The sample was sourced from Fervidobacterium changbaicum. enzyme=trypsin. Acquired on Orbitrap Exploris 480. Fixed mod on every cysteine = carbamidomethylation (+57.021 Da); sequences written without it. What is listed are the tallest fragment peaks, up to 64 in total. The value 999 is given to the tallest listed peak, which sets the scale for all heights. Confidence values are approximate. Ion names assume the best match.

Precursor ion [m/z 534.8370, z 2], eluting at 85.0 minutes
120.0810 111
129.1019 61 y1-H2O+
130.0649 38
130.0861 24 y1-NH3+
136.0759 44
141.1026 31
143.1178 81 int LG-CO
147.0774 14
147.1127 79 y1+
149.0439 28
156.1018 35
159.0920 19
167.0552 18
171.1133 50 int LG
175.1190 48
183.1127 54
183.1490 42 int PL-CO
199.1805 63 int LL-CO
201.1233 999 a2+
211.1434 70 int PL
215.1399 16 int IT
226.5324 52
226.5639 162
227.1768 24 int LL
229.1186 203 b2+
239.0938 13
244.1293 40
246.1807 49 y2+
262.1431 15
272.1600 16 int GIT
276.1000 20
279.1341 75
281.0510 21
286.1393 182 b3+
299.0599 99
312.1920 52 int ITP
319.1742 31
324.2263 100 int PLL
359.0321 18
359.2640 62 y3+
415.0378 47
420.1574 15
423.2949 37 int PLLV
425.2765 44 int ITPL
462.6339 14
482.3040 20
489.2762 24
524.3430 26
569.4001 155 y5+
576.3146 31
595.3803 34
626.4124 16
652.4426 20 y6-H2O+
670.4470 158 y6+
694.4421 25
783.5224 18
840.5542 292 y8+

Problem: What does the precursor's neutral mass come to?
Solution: 1067.659 Da, from (m/z − 1.00728) × 2.

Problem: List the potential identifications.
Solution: DLGITPLLVK
Certainty: almost certain

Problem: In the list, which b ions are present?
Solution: b2 and b3.

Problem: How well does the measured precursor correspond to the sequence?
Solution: By calculation the m/z is 534.8368, which means an error of +0.4 ppm.